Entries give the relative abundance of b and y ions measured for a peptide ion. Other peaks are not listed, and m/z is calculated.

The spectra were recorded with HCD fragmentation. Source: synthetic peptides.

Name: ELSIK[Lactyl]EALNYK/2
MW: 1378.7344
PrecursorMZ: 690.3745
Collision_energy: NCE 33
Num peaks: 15
147.113 35 y1+
243.134 25 b2+
310.176 26 y2+
330.166 38 b3+
424.219 39 y3+
443.250 6 b4+
469.253 19 y7++
525.795 6 y8++
537.303 24 y4+
608.340 48 y5+
737.383 71 y6+
772.409 2 b6+
937.499 100 y7+
1050.583 21 y8+
1137.615 44 y9+

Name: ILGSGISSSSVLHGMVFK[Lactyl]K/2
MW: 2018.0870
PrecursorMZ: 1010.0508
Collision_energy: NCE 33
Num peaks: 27
147.113 18 y1+
227.175 30 b2+
284.197 14 b3+
347.229 57 y2+
428.250 41 b5+
494.297 37 y3+
593.366 17 y4+
739.887 15 y13++
781.428 69 y6+
868.456 10 y16++
896.967 23 y17++
918.487 69 y7+
953.509 10 y18++
1031.571 49 y8+
1130.639 16 y9+
1217.671 26 y10+
1238.674 9 b13+
1304.703 36 y11+
1391.735 41 y12+
1426.736 13 b15+
1478.767 100 y13+
1525.804 11 b16+
1591.851 12 y14+
1648.873 12 y15+
1672.873 8 b17+
1735.905 7 y16+
1792.926 16 y17+

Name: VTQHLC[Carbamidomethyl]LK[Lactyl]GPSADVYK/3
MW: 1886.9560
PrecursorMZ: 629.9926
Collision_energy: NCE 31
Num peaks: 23
147.113 42 y1+
201.123 79 b2+
310.176 39 y2+
390.200 34 y7++
409.245 18 y3+
466.241 21 b4+
518.769 1 y9++
524.271 8 y4+
526.781 1 b8++
579.325 34 b5+
595.309 30 y5+
655.326 6 y11++
682.341 56 y6+
711.869 9 y12++
739.356 56 b6+
779.393 40 y7+
789.901 4 b14++
836.415 100 y8+
1036.531 3 y9+
1052.556 6 b8+
1109.577 2 b9+
1149.615 8 y10+
1206.630 8 b10+

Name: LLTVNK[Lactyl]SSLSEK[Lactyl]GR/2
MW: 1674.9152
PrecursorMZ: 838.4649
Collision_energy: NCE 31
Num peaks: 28
175.119 22 y1+
227.175 52 b2+
232.140 20 y2+
328.223 34 b3+
427.292 5 b4+
432.257 18 y3+
541.334 6 b5+
561.299 13 y4+
568.301 3 y9++
625.323 9 y10++
648.331 42 y5+
674.857 1 y11++
725.381 4 y12++
741.451 7 b6+
761.415 18 y6+
781.923 1 y13++
828.483 2 b7+
848.447 37 y7+
915.515 1 b8+
935.479 100 y8+
1028.599 1 b9+
1115.631 1 b10+
1135.595 30 y9+
1244.673 1 b11+
1249.638 64 y10+
1348.707 17 y11+
1444.789 1 b12+
1449.754 19 y12+